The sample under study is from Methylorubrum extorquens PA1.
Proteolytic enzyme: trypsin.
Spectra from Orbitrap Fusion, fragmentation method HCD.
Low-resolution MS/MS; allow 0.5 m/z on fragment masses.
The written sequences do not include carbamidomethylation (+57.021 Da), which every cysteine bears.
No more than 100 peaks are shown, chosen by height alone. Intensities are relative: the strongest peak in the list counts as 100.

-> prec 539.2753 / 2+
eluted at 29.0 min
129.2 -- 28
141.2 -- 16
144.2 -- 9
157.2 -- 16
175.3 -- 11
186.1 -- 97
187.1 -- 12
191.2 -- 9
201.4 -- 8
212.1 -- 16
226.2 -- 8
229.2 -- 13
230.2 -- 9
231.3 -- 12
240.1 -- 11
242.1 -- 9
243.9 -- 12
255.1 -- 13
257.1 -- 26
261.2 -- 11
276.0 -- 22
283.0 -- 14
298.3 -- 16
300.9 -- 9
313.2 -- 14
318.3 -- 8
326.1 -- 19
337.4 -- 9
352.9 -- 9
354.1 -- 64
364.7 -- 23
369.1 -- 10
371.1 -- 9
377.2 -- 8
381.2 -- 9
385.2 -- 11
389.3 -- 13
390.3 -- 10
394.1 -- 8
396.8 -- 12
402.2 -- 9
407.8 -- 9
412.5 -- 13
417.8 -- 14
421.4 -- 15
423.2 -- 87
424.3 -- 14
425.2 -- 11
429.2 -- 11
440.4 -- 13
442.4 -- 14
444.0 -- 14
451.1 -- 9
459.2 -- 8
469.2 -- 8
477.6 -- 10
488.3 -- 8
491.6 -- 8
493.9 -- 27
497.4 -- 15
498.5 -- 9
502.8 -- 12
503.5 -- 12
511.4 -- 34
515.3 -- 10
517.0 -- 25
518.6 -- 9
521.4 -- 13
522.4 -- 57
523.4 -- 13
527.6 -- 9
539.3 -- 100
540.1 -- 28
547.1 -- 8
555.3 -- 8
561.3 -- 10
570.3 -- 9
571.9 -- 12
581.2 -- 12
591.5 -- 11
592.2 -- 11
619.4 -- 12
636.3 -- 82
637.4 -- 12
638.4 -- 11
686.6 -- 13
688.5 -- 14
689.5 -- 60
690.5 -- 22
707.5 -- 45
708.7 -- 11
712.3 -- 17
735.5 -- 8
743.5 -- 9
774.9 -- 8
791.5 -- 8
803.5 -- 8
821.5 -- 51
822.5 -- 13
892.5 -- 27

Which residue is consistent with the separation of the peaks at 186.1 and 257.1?
The gap equals 71.0 and corresponds to alanine (A), which has a residue mass of 71.0.

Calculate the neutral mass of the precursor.
With 1.00728 as the proton mass, (m/z − 1.00728) × 2 = 1076.536 Da.

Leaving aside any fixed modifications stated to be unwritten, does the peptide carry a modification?
No.

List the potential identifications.
GGAANANVFTR
P(correct): 0.99

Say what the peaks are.
423.2 (y3+), 522.4 (y4+), 636.3 (y5+), 707.5 (y6+), 821.5 (y7+), 892.5 (y8+), 186.1 (b3+), 257.1 (b4+), 157.2 (y1-H2O+), 619.4 (y5-NH3+), 229.2 (a4+), 354.1 (y6++ or b5-NH3+), 424.3 (y3+ iso1), 523.4 (y4+ iso1), 637.4 (y5+ iso1), 822.5 (y7+ iso1)